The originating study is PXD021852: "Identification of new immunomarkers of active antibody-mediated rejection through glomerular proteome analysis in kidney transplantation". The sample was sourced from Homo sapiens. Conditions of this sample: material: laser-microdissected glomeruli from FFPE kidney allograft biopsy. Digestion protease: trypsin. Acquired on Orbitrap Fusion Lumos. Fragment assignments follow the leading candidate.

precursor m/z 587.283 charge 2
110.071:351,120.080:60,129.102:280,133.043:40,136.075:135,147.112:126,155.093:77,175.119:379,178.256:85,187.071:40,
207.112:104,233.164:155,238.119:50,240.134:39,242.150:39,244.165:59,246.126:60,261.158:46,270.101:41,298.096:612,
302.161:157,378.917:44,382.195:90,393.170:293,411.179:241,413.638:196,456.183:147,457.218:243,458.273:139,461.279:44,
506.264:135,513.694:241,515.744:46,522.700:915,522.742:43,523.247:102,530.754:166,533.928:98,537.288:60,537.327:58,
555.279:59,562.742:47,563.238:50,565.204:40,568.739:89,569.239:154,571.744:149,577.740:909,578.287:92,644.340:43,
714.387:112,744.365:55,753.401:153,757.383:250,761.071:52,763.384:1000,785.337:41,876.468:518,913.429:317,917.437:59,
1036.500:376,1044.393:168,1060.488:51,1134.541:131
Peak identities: 175.119 y1 +R | 537.288 y5 | 763.384 y7 +PE | 382.195 y7 2+ | 876.468 y8 +L | 1036.500 y9 +C(+57.02) | 298.096 b2 +HC(+57.02) | 411.179 b3 +L | 393.170 b3-H2O | 270.101 a2 | 110.071 imm. H | 133.043 imm. C(cam)
Proposed sequence: HC(+57.02)LPEGAPHR 99%
Mods: carbamidomethylation on C2
Bond coverage: 5 of 9
Protein: Nidogen-2 (NID2, Q14112)
Position in protein: 522-531
Species: Homo sapiens